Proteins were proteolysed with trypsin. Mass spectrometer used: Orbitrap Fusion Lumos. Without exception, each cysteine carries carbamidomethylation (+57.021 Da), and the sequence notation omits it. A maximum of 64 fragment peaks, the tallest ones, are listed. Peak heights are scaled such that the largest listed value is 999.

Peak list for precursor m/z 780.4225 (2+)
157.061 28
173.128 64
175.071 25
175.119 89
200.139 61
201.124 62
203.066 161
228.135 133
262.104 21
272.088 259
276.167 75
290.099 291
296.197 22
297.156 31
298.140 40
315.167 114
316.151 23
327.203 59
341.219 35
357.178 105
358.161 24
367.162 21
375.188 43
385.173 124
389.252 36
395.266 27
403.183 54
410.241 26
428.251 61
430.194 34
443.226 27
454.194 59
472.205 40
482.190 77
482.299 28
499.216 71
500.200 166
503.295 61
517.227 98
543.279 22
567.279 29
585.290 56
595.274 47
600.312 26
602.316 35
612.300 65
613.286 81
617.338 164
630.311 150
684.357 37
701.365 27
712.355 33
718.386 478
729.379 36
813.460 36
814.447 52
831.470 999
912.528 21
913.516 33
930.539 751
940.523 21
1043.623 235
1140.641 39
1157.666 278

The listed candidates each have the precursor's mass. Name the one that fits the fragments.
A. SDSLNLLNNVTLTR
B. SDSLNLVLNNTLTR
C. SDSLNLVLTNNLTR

Candidate C. Per candidate, the matched b and y ions number 11 for A, 14 for B and 16 for C.

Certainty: secure, 99%
Matched peaks:
173.128 → internal-SL-CO
175.071 → a2
175.119 → y1
200.139 → internal-LN-CO
201.124 → internal-SL
203.066 → b2
228.135 → internal-LN
262.104 → a3
272.088 → b3-H2O
276.167 → y2
290.099 → b3
297.156 → internal-SLN-H2O
298.140 → internal-DSL-H2O
315.167 → internal-SLN
316.151 → internal-DSL
327.203 → internal-NLV
341.219 → internal-LNL
375.188 → a4
385.173 → b4-H2O
389.252 → y3
403.183 → b4
428.251 → internal-SLNL
430.194 → internal-DSLN
443.226 → internal-LTNN
499.216 → b5-H2O
500.200 → b5-NH3
503.295 → y4
517.227 → b5
600.312 → y5-NH3
602.316 → a6
612.300 → b6-H2O
613.286 → b6-NH3
617.338 → y5
630.311 → b6
701.365 → y6-NH3
712.355 → b7-NH3
718.386 → y6
729.379 → b7
813.460 → y7-H2O
814.447 → y7-NH3
831.470 → y7
912.528 → y8-H2O
913.516 → y8-NH3
930.539 → y8
1043.623 → y9
1140.641 → y10-NH3
1157.666 → y10